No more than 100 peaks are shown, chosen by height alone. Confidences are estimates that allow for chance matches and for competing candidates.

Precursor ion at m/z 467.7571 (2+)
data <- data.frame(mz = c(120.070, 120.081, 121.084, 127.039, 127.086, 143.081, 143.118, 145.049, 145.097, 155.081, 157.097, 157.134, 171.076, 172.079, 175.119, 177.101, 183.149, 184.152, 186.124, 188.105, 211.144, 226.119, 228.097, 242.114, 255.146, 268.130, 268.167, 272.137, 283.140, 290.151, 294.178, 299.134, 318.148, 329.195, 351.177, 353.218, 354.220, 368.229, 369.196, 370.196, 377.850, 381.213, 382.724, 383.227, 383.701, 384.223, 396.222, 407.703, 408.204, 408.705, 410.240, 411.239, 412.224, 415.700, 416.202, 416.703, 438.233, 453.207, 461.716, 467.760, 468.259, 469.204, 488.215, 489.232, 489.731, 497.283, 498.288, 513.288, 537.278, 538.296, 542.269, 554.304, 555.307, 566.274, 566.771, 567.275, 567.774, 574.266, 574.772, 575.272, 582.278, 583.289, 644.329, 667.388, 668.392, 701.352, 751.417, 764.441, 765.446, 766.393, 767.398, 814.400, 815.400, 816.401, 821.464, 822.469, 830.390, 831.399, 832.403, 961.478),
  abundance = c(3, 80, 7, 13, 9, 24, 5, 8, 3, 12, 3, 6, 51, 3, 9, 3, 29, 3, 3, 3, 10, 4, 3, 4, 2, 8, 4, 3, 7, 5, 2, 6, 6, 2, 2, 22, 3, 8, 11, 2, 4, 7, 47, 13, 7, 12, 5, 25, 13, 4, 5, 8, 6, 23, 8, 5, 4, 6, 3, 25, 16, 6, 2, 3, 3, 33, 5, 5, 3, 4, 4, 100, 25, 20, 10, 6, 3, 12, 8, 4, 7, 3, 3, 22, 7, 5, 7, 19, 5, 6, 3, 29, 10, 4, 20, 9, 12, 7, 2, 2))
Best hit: (-17.03)-QGVLLEHR (prob. 75%)
Labelled peaks: 175.119 = y1, 268.130 = b3, 353.218 = a4, 354.220 = a4 13C, 381.213 = b4, 467.760 = p++, 468.259 = p++ 13C, 537.278 = y4-NH3, 554.304 = y4, 555.307 = y4 13C, 667.388 = y5, 668.392 = y5 13C

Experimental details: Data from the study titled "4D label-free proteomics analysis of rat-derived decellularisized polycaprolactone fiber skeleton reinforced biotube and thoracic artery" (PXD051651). This sample is of Rattus norvegicus origin. Proteins were proteolysed with trypsin. MS2 spectra: HCD, acquired on Orbitrap Fusion.